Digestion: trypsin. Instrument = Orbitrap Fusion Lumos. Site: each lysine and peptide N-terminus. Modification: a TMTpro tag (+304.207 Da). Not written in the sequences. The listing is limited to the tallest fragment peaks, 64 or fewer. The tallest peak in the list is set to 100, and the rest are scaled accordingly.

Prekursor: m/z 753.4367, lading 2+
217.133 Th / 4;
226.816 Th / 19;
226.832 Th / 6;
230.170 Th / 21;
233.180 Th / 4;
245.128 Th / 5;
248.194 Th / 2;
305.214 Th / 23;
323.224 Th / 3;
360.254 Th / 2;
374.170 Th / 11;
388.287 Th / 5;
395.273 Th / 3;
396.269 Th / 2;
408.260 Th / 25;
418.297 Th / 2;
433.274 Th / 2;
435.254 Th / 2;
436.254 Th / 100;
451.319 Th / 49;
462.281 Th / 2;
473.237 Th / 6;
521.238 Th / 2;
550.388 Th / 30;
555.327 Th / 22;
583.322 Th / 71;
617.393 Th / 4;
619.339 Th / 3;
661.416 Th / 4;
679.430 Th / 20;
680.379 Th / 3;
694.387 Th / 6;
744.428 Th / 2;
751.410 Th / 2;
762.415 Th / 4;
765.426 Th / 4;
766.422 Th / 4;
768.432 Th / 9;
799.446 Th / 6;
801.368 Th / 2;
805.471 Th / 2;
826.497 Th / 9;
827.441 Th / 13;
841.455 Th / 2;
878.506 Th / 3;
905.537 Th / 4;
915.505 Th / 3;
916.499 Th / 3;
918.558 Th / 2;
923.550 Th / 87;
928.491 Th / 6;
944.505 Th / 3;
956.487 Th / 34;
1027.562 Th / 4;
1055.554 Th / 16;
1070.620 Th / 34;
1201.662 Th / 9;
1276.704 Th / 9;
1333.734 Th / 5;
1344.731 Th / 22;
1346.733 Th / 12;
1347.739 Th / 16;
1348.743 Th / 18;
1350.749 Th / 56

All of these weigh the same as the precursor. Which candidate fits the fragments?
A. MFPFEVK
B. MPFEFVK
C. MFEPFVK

(A)
How many b and y ions match? 13 for A, 8 for B and 9 for C.

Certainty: very high
Assigned peaks: y1 at 451.319 | y2 at 550.388 | y3 at 679.430 | y4 at 826.497 | y5 at 923.550 | y5^2+ at 462.281 | y6 at 1070.620 | b1 at 436.254 | b2 at 583.322 | b3 at 680.379 | b4 at 827.441 | b5 at 956.487 | b6 at 1055.554 | y3-H2O at 661.416 | y5-H2O at 905.537 | a1 at 408.260 | a2 at 555.327 | a4 at 799.446 | a5 at 928.491 | a6 at 1027.562 | precursor-H2O^2+ at 744.428 | internal FP-CO at 217.133 | internal FP at 245.128 | internal PFE at 374.170 | internal PFEV at 473.237 | internal FPFE at 521.238 | tag ion at 305.214